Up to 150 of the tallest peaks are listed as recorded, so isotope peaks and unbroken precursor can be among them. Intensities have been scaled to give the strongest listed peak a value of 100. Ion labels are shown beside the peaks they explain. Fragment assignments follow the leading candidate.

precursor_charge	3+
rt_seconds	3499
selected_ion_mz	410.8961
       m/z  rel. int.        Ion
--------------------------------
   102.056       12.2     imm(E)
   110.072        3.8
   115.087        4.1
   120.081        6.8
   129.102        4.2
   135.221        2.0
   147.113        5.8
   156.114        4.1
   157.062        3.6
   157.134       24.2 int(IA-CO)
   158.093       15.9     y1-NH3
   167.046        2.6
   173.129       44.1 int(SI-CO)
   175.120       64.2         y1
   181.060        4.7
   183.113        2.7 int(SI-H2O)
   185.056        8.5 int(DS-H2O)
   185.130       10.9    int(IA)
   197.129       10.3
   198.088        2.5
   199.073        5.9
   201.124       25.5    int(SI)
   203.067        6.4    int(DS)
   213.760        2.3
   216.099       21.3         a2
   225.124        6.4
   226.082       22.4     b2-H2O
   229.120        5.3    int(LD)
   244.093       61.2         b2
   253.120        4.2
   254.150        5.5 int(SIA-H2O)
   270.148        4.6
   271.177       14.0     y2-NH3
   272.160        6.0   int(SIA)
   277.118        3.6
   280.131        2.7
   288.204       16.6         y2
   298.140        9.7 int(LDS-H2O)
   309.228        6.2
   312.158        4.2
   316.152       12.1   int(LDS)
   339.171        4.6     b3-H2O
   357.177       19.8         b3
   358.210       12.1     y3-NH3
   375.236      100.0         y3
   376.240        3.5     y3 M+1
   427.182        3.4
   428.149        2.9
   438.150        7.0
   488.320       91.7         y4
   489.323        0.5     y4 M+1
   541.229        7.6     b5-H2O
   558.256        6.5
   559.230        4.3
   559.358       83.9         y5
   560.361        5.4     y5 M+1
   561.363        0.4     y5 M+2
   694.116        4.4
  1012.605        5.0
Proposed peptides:
- NELDSIALSIR, probability 99%
PTMs: none
Elemental formula: C52H91N15O19
Precursor error: +4.0 ppm
Intensity explained: 85%
Bond coverage: 7 of 10
Protein: Transketolase (tkt, A0A0B7GWP7)
Protein positions: 4-14
Residues whose order the peaks leave open: N1-E2, D4-I6

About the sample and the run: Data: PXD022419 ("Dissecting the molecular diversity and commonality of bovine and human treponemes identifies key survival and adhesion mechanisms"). Sample details: material: cell pellet. Enzyme: trypsin. Which instrument? Q Exactive.